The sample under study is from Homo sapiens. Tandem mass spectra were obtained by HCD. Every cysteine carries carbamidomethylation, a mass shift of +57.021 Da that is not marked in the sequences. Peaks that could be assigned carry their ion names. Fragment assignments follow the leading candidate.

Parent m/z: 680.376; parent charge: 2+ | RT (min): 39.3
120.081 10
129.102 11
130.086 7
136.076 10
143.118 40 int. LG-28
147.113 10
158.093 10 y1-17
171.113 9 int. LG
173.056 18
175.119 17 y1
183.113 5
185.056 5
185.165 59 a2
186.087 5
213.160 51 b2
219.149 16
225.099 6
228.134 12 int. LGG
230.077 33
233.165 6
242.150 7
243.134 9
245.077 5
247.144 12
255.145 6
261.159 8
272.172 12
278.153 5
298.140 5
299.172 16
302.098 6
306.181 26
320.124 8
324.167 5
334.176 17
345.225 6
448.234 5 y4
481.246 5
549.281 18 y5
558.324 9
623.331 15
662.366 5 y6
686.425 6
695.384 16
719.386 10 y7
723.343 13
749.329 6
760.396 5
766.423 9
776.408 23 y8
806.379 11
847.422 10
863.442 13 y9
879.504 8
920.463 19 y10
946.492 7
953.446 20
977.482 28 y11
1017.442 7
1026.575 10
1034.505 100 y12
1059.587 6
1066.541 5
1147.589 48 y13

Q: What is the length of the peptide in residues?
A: Length: 15 residues.

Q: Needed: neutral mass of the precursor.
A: Using (m/z − 1.00728) × 2, the mass is 1358.737 Da.

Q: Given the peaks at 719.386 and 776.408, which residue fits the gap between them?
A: The residue mass of glycine (G) is 57.021, which matches the gap of 57.022.

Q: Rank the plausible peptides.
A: LVLGGGSGGITMAAR
Assignment confidence: firm